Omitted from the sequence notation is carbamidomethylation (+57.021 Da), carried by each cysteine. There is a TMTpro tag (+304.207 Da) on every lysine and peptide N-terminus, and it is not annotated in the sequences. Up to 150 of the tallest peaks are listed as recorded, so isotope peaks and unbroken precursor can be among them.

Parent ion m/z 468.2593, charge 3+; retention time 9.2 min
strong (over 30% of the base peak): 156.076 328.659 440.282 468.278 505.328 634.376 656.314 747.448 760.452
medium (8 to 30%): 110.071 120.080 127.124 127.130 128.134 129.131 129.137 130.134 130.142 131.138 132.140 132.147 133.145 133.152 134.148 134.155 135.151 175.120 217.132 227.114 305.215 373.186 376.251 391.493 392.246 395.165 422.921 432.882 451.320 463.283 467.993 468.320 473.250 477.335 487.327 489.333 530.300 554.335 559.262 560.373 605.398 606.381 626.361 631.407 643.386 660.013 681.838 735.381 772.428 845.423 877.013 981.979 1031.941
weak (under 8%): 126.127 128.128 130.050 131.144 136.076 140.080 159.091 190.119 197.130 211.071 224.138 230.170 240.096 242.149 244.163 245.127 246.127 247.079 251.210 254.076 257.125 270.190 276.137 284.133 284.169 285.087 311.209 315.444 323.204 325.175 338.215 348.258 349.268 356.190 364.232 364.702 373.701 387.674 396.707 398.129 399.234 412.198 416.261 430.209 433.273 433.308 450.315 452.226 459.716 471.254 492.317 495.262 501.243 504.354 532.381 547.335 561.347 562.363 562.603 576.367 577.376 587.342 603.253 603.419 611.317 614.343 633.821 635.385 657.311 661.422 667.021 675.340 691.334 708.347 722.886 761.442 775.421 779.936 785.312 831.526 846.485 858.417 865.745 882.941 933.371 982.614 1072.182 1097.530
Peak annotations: 156.076: y1+, 227.114: y2+, 284.133: y3+, 412.198: y4+, 559.262: y5+, 656.314: y6+, 328.659: y6++, 392.246: b1+, 505.328: b2+, 634.376: b3+, 747.448: b4+, 395.165: y4-NH3+, 487.327: b2-H2O+, 477.335: a2+, 606.381: a3+, 257.125: internal QGA, 373.186: internal PFQ, 430.209: internal PFQG, 501.243: internal PFQGA, 110.071: imm(H), 120.080: imm(F), 305.215: cleaved tag, 126.127: reporter ion, 127.124: reporter ion, 127.130: reporter ion, 128.128: reporter ion, 128.134: reporter ion, 129.131: reporter ion, 129.137: reporter ion, 130.134: reporter ion, 130.142: reporter ion, 131.138: reporter ion, 131.144: reporter ion, 132.140: reporter ion, 132.147: reporter ion, 133.145: reporter ion, 133.152: reporter ion, 134.148: reporter ion, 134.155: reporter ion, 135.151: reporter ion, 635.385: b3+ iso1, 657.311: y6+ iso1
Rank 1: SLELPFQGAH, probability 99%
Error: -1.2 ppm
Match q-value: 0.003
Taxon: Homo sapiens
Precursor neutral mass: 1401.756 Da
Residues the ladder does not order: none

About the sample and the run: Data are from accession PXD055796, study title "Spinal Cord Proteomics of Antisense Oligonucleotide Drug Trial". This one is from Homo sapiens. Digestion was done with trypsin. For these measurements the instrument was Orbitrap Astral and fragmentation was done by HCD.